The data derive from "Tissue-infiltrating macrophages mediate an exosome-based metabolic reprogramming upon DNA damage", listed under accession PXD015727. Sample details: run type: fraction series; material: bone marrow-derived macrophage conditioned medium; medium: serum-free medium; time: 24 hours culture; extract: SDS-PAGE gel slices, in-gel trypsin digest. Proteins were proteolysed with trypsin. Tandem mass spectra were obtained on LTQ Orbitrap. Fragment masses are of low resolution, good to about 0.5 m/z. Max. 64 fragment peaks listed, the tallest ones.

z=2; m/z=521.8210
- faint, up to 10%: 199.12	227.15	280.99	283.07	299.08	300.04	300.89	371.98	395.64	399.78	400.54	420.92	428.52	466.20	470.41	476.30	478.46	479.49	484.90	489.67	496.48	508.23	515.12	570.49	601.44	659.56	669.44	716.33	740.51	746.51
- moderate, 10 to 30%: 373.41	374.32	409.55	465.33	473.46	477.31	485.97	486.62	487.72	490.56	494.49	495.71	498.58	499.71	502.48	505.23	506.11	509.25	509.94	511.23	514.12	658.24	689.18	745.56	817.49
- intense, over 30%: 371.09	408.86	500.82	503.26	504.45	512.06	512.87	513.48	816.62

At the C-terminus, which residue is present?
Residue: arginine (R).

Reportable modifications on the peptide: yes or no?
No modifications to list.

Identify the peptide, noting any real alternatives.
LLASGKVAQR [very strong]

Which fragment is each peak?
227.15 = b2, 371.09 = b8^2+, 373.41 = y7^2+, 408.86 = y8^2+, 473.46 = y4, 570.49 = b6, 601.44 = y5, 669.44 = b7, 740.51 = b8, 745.56 = y7, 746.51 = y7 M+1, 816.62 = y8, 817.49 = y8 M+1

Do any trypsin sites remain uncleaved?
Total missed: 1 (after K6).

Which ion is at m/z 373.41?
The m/z 373.41 peak is y7^2+, meaning the last 7 residues (SGKVAQR), charge 2+.